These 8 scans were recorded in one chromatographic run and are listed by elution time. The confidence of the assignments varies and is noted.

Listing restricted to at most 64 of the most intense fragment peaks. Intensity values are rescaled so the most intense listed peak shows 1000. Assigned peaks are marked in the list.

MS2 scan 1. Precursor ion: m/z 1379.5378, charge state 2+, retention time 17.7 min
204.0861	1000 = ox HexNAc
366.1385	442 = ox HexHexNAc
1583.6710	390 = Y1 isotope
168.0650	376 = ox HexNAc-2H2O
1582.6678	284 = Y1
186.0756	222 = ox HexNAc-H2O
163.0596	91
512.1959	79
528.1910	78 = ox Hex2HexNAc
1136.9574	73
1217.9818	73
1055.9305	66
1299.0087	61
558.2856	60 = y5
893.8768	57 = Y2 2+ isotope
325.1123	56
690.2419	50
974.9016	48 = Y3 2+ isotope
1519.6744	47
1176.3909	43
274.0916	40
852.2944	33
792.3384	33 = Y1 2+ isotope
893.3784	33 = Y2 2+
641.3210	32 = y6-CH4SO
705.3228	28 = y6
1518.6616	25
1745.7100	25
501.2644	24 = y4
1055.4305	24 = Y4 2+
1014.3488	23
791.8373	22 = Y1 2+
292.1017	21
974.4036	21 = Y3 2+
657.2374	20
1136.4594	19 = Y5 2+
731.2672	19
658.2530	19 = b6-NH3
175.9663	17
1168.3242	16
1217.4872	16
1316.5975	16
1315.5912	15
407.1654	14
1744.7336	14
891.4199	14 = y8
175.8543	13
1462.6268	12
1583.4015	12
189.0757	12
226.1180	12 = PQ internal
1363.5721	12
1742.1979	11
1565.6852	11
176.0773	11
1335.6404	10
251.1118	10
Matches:
* DVNC(cam)SVM(ox)GPQEK with an N-glycan of about 1378 Da, composition not settled (strong, 90%)

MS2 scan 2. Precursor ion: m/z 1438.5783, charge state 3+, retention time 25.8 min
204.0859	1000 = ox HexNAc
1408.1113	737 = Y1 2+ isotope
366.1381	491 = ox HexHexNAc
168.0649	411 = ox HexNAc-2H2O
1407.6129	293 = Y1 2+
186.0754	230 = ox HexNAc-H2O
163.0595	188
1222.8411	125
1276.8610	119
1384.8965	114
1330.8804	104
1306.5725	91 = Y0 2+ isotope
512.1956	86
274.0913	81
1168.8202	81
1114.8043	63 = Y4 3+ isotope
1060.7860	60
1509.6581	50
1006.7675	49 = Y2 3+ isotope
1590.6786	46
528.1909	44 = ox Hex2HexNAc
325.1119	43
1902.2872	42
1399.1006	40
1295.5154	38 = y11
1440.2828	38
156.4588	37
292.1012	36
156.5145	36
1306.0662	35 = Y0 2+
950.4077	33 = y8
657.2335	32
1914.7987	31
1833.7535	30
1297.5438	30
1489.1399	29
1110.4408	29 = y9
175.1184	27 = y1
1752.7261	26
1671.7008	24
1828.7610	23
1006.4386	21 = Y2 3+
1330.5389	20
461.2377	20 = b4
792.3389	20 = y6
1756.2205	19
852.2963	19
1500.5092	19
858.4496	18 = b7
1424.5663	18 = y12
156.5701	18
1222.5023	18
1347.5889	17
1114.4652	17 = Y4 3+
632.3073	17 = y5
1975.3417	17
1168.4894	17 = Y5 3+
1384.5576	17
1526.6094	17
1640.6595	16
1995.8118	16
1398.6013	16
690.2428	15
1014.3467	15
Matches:
* LPYSLFHNNTEGQC(cam)GTC(cam)TNNQR carrying about 1703 Da of N-glycan of unsettled composition (strong, 90%)

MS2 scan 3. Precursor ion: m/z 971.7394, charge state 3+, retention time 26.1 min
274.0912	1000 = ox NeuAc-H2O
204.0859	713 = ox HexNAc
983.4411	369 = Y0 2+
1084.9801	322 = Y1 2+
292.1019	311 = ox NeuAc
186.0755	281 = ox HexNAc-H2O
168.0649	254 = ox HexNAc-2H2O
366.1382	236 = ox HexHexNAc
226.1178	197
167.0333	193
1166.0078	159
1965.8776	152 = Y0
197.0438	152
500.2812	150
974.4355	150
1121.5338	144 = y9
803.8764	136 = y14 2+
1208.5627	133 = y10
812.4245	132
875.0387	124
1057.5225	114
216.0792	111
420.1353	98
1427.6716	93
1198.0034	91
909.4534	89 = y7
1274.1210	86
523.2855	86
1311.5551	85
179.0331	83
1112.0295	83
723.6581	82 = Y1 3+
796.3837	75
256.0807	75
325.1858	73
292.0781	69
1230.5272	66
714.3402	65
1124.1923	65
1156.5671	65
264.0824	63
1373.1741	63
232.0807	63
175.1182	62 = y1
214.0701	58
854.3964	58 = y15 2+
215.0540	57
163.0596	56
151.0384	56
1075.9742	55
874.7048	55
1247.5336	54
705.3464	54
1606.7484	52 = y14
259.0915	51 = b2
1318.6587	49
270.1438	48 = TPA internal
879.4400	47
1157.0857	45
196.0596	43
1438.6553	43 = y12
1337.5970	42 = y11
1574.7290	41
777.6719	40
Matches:
* EETPATESPDTGLYYHR and O-linked sugar of composition HexNAc1Hex1NeuAc2 (+947.323 Da), position not fixed by the fragments (strong, 90%)

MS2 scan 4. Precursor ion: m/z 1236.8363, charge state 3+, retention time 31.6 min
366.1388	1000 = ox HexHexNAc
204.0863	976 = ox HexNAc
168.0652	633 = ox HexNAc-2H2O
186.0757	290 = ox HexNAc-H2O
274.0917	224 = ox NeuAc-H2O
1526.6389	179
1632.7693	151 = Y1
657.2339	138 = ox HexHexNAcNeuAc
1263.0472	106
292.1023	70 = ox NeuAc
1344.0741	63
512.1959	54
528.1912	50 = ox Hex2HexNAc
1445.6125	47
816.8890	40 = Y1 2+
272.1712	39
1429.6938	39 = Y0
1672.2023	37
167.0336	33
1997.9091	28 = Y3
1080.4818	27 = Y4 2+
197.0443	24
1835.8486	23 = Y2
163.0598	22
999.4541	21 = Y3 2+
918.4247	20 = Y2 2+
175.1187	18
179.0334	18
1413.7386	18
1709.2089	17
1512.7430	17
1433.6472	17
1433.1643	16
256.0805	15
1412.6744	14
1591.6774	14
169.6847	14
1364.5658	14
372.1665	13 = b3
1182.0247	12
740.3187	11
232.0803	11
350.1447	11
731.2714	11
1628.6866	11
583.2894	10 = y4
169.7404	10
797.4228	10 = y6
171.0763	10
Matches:
* SFHNFTLC(cam)YIK, glycosylated (about 2279 Da of glycan, composition uncertain) (strong, 90%)

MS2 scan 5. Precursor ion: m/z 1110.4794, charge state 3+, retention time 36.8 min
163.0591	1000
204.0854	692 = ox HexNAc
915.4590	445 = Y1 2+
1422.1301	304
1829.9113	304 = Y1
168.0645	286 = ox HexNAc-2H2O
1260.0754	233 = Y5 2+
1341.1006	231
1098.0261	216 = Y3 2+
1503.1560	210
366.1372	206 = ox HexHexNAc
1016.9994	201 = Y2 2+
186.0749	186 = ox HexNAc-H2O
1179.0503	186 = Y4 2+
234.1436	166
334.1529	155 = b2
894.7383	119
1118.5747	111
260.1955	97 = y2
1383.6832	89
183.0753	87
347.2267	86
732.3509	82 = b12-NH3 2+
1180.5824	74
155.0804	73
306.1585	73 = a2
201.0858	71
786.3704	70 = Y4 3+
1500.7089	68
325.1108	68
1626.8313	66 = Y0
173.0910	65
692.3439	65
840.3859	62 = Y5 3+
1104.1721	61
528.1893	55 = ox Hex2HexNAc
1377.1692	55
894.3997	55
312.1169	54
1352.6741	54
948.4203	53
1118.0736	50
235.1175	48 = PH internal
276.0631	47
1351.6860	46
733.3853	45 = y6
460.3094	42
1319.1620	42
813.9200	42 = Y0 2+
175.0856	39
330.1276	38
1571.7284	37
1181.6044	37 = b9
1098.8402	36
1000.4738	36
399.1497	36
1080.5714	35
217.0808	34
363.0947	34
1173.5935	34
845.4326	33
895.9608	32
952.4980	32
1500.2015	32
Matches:
* FWLPHN(HexNAc2Hex8)VTWADLK (strong, 90%)
Formula: C144H217N21O68 | Explained intensity: 49% | Bond coverage: 4 of 12 | Order taken from the database: F1-W2, L3-V7, T8-W9, A10-D11, L12-K13

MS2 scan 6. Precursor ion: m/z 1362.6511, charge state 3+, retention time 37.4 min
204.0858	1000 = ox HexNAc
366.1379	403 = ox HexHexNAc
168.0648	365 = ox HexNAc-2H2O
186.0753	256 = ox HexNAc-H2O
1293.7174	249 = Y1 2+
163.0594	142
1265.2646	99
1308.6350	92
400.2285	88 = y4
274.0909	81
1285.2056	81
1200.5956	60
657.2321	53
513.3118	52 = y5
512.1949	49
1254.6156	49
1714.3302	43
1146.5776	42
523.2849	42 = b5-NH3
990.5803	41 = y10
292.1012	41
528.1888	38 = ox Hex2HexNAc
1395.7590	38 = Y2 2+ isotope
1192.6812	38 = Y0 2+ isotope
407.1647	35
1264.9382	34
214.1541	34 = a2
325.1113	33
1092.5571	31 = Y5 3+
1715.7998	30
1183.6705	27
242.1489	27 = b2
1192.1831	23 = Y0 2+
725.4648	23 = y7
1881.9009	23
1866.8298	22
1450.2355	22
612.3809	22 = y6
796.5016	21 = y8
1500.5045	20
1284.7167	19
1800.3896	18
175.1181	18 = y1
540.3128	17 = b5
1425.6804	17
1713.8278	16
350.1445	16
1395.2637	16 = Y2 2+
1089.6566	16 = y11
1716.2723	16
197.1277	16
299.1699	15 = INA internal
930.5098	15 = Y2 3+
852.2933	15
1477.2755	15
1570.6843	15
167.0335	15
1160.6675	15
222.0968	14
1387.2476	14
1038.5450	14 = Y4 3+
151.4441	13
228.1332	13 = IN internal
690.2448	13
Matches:
* QLINALQINNTAVGHALVLPAGR, glycosylated (about 1703 Da of glycan, composition uncertain) (strong, 90%)

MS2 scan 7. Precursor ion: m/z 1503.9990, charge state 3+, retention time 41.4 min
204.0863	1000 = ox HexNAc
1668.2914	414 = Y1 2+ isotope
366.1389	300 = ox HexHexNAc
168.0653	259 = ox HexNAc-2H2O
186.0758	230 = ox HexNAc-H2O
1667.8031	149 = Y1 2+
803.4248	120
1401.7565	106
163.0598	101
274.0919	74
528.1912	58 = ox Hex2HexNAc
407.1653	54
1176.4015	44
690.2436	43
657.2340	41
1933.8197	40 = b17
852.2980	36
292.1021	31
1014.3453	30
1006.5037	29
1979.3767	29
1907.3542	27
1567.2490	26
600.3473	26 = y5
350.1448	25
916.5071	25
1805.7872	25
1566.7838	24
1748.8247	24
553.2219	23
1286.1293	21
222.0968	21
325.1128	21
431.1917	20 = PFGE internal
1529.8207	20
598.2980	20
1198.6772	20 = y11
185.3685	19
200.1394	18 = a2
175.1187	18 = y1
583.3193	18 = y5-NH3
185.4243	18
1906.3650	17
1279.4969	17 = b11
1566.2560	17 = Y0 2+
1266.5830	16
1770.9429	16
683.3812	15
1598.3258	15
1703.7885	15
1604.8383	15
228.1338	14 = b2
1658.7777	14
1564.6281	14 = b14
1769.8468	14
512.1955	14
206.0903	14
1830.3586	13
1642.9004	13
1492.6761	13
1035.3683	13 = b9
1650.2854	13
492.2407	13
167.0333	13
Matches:
* NIDC(cam)MSGPC(cam)PFGEVQLQPSTSLLPTLNR plus an N-glycan near 1378 Da; its composition is open (strong, 90%)

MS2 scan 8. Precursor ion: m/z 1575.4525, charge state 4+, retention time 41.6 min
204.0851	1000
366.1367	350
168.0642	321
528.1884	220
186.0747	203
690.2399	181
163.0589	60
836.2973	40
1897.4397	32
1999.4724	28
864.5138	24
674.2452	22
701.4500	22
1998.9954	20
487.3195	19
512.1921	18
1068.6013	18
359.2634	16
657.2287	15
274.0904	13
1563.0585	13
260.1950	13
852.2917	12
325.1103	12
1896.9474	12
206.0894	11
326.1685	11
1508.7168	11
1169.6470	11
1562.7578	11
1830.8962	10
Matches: unidentified

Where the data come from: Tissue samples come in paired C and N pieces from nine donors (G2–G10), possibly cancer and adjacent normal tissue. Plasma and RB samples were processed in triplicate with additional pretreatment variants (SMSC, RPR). Digestion was done with trypsin. The method of fragmentation was HCD.